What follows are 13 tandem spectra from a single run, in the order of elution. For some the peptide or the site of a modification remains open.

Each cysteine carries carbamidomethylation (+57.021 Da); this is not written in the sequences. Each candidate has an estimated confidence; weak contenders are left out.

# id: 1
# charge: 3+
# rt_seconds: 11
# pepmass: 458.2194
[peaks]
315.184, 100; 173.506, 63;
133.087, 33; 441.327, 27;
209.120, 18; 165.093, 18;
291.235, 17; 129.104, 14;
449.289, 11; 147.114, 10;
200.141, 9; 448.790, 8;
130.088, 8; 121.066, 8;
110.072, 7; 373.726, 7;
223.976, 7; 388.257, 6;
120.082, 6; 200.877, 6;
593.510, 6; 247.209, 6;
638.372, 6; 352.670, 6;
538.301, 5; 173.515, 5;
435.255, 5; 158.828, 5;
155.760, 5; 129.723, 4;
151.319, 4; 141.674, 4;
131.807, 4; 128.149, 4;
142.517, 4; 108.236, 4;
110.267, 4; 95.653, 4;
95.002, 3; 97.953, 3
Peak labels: none made
Possible identities: no reliable match

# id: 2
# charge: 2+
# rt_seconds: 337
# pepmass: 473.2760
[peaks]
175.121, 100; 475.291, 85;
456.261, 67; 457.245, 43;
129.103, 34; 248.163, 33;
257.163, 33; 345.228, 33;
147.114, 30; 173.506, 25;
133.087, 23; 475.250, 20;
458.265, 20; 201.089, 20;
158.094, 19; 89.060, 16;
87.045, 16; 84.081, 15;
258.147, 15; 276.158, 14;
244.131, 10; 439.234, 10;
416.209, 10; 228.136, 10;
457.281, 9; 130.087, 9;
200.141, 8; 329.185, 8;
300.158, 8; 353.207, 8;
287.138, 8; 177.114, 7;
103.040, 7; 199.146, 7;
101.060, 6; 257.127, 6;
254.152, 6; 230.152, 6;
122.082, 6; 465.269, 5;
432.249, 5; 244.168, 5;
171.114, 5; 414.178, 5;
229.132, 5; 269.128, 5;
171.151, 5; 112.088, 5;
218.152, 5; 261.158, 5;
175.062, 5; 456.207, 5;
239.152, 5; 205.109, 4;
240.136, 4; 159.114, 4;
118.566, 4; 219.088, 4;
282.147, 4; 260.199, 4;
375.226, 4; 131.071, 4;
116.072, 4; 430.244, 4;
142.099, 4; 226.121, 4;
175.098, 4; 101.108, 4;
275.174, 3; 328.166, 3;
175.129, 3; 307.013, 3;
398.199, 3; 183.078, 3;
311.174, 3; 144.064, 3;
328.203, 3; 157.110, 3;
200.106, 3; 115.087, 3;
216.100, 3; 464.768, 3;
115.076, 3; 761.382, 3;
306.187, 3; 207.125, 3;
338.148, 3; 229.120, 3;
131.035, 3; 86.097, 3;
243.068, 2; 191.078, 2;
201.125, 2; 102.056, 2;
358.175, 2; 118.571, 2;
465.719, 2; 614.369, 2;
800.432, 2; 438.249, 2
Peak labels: none made
Possible identities: no peptide assigned

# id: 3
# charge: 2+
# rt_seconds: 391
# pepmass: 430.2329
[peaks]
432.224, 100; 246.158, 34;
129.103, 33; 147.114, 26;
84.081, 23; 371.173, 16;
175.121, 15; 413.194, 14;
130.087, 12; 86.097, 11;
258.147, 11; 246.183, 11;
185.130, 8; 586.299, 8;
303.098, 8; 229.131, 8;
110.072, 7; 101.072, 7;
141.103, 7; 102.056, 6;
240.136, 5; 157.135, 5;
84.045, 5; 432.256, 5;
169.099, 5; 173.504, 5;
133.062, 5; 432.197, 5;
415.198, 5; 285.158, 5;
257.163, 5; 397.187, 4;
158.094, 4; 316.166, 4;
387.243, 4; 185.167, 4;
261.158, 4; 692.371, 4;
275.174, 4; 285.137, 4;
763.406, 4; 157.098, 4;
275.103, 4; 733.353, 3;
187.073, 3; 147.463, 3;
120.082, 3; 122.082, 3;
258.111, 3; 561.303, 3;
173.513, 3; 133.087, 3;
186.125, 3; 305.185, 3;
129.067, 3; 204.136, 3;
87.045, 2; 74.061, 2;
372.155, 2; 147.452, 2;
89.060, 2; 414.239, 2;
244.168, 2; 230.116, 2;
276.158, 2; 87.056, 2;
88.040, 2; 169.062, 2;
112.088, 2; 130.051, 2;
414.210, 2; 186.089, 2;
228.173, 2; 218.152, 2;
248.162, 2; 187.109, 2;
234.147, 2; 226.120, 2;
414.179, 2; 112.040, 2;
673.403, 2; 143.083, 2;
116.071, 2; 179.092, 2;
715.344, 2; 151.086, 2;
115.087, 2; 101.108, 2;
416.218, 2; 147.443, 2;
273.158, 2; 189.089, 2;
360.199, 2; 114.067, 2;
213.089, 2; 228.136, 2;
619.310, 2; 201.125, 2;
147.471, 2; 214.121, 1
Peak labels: none made
Possible identities: unidentified

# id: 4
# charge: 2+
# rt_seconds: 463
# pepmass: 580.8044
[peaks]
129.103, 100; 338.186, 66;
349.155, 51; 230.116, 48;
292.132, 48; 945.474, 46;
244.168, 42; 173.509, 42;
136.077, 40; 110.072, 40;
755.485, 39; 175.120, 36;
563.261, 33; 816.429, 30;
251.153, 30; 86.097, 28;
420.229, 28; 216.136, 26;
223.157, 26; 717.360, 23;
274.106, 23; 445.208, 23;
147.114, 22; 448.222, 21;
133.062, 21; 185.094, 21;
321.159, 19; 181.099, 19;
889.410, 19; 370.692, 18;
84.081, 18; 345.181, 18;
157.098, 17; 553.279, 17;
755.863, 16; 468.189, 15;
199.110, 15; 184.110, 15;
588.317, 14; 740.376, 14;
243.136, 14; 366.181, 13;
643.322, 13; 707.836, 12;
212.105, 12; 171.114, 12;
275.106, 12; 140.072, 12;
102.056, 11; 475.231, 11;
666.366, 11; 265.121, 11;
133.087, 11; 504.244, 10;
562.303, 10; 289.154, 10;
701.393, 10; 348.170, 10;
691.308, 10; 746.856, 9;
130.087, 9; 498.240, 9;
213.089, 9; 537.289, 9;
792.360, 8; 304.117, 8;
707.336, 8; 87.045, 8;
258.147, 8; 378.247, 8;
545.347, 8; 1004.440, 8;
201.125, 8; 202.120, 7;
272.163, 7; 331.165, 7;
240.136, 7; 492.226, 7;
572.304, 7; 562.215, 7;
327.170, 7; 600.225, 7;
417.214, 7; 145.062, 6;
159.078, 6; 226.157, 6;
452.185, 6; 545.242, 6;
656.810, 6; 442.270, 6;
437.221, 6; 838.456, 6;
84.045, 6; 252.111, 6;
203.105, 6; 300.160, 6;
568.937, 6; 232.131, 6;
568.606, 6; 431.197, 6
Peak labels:
y1 +R	175.120
y4 +EGN	475.231
y5 +I	588.317
y6 +E	717.360
y7 +V	816.429
y8 +E	945.474
y9^2 +K	537.289
b2 +SK	216.136
b3 +E	345.181
b2-NH3	199.110
b3-H2O	327.170
immonium E-H2O	84.045
immonium K-NH3	84.081
immonium L/I	86.097
immonium E	102.056
Possible identities: {"SKEVEIEGNR": "99%"}
Mass error: +9.4 ppm
Cleavages seen: 7 of 9
Stretches of unproven order: E7-N9

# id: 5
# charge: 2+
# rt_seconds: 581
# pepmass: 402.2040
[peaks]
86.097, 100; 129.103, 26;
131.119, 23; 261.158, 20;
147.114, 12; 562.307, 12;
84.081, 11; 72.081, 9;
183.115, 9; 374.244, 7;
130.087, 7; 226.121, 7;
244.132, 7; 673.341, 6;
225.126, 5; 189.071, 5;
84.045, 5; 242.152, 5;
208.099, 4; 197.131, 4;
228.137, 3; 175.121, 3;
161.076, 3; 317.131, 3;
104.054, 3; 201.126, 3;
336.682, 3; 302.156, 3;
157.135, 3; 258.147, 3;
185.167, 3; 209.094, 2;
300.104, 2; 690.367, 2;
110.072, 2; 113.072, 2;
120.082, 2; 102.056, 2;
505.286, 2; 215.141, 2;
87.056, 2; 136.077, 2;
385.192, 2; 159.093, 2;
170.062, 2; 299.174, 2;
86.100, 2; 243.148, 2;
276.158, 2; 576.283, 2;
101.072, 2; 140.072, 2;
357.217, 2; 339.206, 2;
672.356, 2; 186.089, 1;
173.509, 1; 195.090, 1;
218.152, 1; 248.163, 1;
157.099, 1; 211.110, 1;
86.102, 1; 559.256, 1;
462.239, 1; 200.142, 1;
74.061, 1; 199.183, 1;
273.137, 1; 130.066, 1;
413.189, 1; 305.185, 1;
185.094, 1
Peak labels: none made
Possible identities: none found

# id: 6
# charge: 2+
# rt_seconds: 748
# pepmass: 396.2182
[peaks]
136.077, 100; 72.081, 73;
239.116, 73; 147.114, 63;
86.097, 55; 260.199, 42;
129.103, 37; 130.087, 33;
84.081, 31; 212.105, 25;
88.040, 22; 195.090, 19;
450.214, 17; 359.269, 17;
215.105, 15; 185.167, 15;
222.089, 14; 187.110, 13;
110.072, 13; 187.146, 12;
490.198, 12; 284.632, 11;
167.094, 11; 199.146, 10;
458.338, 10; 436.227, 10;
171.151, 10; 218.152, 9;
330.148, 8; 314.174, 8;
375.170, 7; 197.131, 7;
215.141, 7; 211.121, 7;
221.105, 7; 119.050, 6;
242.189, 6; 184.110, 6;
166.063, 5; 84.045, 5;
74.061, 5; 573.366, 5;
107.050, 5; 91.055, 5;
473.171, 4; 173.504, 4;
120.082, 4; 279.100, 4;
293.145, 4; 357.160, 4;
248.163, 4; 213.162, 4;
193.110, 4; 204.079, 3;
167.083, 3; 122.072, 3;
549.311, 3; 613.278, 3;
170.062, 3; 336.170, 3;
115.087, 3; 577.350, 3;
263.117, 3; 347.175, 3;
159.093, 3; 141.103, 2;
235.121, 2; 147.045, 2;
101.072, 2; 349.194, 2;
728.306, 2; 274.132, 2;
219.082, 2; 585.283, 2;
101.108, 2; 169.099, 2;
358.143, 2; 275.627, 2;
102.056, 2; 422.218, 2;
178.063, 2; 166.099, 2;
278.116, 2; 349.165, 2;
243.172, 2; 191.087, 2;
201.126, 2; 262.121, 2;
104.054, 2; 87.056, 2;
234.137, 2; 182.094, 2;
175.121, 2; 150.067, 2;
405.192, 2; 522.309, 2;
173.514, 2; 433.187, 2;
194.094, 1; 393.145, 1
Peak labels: none made
Possible identities: unknown

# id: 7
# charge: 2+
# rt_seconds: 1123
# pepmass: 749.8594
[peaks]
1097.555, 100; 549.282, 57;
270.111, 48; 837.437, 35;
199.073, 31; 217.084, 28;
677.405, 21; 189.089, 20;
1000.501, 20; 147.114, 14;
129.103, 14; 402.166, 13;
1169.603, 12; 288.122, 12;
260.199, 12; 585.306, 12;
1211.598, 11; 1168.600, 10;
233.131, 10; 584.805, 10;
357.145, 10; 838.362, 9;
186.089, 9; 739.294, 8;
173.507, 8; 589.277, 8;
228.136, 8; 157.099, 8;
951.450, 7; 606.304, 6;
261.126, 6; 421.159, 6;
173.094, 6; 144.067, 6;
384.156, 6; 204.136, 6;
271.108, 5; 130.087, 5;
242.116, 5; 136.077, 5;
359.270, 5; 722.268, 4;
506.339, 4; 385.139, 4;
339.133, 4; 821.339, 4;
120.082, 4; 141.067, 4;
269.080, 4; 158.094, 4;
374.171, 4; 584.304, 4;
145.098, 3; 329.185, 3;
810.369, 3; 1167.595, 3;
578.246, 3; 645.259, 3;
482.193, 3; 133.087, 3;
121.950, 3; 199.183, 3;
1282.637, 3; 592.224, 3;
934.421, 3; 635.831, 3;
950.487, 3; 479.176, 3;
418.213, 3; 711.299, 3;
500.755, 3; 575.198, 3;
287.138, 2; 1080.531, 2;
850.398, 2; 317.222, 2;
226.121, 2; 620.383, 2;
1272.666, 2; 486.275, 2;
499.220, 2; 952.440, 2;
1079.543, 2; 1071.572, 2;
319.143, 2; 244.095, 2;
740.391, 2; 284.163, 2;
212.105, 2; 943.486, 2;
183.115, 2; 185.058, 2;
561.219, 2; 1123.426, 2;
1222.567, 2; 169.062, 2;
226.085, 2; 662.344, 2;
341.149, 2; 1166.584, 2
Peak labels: none made
Possible identities: unknown

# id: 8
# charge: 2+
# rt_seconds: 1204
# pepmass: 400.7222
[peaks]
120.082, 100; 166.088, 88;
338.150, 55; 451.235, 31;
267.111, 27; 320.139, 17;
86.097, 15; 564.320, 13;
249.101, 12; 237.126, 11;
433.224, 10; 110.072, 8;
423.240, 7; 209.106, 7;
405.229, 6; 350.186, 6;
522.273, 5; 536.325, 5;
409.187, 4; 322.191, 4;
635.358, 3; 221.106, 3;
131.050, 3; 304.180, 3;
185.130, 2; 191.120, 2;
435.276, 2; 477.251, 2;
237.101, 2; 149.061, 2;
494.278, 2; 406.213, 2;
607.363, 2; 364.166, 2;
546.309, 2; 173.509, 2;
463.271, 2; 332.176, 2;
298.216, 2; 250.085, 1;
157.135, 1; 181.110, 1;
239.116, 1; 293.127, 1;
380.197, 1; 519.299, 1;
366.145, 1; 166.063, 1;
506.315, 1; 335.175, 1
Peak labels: none made
Possible identities: unknown

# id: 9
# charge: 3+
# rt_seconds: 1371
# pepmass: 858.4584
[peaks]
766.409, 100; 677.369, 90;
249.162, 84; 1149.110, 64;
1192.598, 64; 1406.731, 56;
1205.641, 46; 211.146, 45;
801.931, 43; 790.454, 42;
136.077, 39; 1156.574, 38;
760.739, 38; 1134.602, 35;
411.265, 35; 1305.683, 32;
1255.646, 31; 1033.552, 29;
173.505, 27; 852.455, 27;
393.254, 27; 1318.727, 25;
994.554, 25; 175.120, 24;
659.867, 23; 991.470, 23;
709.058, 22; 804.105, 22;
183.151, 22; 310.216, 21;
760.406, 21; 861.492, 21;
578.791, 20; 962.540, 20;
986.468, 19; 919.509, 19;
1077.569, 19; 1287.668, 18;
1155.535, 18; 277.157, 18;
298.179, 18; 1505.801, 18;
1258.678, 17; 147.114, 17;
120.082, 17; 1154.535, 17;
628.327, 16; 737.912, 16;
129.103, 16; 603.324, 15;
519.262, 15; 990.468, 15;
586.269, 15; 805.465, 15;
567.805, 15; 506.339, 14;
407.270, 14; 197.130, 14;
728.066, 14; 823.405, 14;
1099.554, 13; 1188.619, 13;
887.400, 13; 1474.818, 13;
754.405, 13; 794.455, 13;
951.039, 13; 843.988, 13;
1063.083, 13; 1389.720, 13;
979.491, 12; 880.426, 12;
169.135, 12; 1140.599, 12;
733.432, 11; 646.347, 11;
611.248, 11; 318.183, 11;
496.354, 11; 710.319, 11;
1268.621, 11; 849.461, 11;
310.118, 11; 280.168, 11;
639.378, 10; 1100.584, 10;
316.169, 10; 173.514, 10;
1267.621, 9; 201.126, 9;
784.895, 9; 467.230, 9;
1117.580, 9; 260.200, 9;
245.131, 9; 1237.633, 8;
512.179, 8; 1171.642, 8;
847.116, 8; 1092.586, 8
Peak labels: none made
Possible identities: not identified

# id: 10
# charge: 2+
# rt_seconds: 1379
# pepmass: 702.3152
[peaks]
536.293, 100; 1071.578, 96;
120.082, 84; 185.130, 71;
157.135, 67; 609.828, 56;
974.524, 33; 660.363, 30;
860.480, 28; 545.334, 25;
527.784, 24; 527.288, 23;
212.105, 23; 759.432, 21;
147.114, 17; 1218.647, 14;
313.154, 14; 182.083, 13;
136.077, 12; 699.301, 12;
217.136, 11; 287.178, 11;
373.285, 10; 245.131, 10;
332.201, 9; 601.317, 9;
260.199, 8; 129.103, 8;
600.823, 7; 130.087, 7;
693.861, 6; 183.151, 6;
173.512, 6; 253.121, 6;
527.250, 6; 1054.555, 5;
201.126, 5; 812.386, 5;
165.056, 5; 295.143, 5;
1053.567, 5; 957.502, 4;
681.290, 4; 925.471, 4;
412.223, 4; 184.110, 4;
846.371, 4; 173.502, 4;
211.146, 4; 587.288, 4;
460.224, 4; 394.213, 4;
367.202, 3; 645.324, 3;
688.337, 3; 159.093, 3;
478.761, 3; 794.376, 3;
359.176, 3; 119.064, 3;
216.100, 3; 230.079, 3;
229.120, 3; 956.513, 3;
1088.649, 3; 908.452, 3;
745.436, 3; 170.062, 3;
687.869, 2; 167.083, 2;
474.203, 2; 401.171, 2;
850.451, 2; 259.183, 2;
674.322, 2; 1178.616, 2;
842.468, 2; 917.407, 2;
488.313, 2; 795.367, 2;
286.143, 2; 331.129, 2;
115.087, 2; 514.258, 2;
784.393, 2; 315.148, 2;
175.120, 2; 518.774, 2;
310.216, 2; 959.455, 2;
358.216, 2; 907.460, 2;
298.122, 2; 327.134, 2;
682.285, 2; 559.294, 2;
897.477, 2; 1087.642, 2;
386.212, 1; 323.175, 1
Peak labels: none made
Possible identities: no reliable match

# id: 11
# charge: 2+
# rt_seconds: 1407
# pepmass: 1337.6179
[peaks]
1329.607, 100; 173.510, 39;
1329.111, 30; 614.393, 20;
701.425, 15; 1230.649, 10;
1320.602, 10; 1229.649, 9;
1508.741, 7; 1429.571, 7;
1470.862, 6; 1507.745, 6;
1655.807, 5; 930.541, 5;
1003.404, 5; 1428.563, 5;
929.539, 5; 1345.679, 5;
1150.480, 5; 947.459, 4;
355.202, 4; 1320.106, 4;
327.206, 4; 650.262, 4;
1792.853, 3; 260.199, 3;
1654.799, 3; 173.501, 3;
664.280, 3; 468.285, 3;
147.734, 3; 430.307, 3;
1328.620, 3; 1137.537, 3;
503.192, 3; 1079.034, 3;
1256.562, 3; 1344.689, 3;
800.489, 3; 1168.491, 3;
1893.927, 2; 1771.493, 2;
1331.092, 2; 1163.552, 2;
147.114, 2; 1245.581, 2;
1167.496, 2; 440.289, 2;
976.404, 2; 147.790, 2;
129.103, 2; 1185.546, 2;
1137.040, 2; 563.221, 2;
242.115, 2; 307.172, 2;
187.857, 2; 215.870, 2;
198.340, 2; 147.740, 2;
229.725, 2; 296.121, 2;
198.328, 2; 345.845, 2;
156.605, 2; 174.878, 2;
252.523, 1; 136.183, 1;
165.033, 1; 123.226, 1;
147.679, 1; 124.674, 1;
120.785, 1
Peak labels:
y1 +K	147.114
y2 +L	260.199
y4 +GL	430.307
y6 +PS	614.393
y7 +S	701.425
y8 +V	800.489
y9 +E	929.539
y12 +GQD	1229.649
y13 +D	1344.689
y14 +Y	1507.745
y15 +F	1654.799
y21^2	1163.552
b10	1167.496
y1-H2O	129.103
b5-NH3	503.192
b6-NH3	650.262
b9-NH3	1003.404
b10-NH3	1150.480
b12-NH3	1428.563
precursor-H2O^2	1328.620
precursor-NH3^2	1329.111
int PSG	242.115
int PSGL	355.202
int PSGLL	468.285
y9 isotope	930.541
b10 isotope	1168.491
y12 isotope	1230.649
b12-NH3 isotope	1429.571
y14 isotope	1508.741
y15 isotope	1655.807
Possible identities: {"QGYGNFDTHFYDGQDEVSPSGLLK": "99%"}
Mass error: +8.6 ppm
Cleavages seen: 12 of 23
Stretches of unproven order: Q1-Y3, G4-H9, G13-D15, P19-S20, G21-L22

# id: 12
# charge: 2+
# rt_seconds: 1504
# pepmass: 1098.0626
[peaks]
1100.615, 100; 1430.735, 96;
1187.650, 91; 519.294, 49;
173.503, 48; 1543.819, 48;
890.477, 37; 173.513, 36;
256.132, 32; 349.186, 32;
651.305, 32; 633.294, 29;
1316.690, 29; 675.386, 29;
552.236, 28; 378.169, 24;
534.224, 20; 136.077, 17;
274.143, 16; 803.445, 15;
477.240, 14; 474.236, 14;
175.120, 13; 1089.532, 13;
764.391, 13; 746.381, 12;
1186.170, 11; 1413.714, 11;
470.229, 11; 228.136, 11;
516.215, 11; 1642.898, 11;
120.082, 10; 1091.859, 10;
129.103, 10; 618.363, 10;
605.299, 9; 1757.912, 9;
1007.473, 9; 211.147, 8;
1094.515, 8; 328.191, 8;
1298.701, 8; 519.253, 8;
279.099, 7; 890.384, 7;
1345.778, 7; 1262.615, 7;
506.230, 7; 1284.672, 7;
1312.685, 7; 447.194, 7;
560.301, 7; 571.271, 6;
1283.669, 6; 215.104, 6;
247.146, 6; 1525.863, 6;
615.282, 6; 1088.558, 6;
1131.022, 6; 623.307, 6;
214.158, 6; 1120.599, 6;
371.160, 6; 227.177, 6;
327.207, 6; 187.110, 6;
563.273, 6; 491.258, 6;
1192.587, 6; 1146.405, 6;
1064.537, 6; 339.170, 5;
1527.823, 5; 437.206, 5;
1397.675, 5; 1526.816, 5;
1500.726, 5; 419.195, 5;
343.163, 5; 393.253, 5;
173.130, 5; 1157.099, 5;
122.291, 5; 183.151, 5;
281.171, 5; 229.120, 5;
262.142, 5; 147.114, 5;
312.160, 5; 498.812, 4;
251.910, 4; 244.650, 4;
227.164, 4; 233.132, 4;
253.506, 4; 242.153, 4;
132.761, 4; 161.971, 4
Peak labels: none made
Possible identities: no peptide assigned

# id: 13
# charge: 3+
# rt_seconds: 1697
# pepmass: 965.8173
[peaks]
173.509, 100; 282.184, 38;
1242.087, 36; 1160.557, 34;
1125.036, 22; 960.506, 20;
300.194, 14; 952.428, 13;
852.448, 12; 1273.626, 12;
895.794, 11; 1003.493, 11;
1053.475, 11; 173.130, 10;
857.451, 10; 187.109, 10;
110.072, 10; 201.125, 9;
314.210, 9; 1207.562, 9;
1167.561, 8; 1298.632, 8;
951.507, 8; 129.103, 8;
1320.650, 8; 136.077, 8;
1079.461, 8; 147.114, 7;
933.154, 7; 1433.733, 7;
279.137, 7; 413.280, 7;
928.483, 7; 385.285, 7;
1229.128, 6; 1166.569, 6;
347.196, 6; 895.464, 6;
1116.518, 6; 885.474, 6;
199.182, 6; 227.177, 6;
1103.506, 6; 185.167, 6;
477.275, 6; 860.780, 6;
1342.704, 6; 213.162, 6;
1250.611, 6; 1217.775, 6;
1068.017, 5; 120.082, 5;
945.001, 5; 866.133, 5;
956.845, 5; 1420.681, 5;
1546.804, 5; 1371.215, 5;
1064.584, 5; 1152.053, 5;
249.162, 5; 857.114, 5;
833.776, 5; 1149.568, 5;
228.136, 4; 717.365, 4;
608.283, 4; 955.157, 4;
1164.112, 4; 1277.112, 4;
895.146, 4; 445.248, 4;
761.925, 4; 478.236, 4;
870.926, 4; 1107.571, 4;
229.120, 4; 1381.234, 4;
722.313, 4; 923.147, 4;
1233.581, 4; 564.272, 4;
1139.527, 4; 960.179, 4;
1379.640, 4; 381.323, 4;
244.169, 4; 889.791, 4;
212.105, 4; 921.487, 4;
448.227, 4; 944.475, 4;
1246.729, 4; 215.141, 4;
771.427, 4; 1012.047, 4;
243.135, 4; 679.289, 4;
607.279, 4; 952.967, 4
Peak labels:
y1 +K	147.114
y3 +AE	347.196
y4 +M	478.236
y5 +E	607.279
y6 +D	722.313
y9 +DEL	1079.461
y10 +K	1207.562
y11 +L	1320.650
y12 +L	1433.733
y12^2	717.365
y13 +I	1546.804
y16^2 +END	952.967
y17^2 +T	1003.493
y18^2 +E	1068.017
y19^2 +N	1125.036
y20^2 +A	1160.557
y21^2 +Y	1242.087
y22^2 +L	1298.632
b2 +VS	187.109
b3 +L	300.194
b4 +L	413.280
y1-H2O	129.103
y19-NH3^2	1116.518
y20-NH3^2	1152.053
y21-NH3^2	1233.581
b3-H2O	282.184
a4	385.285
int SLL	314.210
int SLLY	477.275
immonium Y	136.077
Possible identities: {"VSLLYANETENDILLKDELDEMAEK": "99%"}
Mass error: +6.7 ppm
Cleavages seen: 18 of 24
Stretches of unproven order: V1-S2, E10-D12, D17-L19, A23-E24

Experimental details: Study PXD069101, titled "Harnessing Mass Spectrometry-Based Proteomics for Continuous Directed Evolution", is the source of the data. Sample source (organism): Saccharomyces cerevisiae. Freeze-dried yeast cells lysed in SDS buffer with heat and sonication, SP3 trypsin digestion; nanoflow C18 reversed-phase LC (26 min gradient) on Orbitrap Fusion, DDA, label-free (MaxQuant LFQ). The sample: method: nano C18 LC, Orbitrap Fusion DDA, label-free. The proteins were cleaved with trypsin. The data were collected using HCD fragmentation.